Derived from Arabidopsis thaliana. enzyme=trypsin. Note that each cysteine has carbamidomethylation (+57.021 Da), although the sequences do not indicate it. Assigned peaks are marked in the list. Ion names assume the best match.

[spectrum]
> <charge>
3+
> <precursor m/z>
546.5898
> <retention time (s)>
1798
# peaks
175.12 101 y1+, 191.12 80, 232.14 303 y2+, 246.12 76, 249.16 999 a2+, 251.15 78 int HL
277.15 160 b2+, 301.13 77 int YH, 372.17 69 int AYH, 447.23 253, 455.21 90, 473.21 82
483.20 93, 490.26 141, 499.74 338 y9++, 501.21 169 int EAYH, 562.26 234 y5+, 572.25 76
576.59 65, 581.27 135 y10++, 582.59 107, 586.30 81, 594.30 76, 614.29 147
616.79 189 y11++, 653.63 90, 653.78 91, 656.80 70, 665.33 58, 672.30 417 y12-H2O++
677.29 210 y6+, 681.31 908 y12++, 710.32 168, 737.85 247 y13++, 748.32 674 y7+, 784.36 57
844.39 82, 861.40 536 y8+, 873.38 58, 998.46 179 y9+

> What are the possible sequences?
YIEAYHLADTNDGR - very high